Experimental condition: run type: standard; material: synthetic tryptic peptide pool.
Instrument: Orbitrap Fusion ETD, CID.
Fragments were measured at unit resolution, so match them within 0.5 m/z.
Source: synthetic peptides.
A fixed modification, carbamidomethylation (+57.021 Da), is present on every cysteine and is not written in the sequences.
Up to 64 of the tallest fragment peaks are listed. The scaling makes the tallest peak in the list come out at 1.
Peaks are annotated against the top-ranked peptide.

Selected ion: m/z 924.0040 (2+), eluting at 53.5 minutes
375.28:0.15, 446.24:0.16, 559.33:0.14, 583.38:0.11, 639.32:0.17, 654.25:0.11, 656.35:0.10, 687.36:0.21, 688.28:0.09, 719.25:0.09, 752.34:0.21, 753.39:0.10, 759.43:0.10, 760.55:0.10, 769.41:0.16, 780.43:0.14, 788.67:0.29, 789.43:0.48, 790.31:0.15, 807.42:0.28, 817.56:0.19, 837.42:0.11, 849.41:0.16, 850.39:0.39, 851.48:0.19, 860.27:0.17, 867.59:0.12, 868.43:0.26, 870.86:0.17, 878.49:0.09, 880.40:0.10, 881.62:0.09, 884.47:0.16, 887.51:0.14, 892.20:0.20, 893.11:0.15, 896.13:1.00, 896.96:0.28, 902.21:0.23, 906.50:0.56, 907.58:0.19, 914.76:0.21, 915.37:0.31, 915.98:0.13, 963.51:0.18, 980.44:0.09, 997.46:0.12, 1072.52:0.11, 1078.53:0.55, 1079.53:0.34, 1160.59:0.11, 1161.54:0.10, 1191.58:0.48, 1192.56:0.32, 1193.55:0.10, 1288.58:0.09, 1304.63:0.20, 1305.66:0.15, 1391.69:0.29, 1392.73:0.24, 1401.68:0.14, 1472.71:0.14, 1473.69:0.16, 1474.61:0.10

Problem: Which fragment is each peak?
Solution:
mz,ion
375.28,y3 +VEK
446.24,y4 +A
559.33,y5 +L
687.36,y6 +Q
850.39,y7 +Y
963.51,y8 +L
1078.53,y9 +D
1191.58,y10 +L
1304.63,y11 +L
1391.69,y12 +S
817.56,y14²⁺ +NQ
656.35,b6
769.41,b7 +L
884.47,b8 +D
997.46,b9 +L
1160.59,b10 +Y
1288.58,b11 +Q
1401.68,b12 +L
1472.71,b13 +A
639.32,b6-NH3
752.34,b7-NH3
980.44,b9-NH3
688.28,y6 isotope
753.39,b7-NH3 isotope
851.48,y7 isotope
1079.53,y9 isotope
1161.54,b10 isotope
1192.56,y10 isotope
1305.66,y11 isotope
1392.73,y12 isotope

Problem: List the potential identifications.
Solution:
1) NVNQSLLDLYQLAVEK, confident, 99%

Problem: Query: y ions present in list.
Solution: y3, y4, y5, y6, y7, y8, y9, y10, y11, y12 and y14.

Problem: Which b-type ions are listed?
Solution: b6, b7, b8, b9, b10, b11, b12 and b13.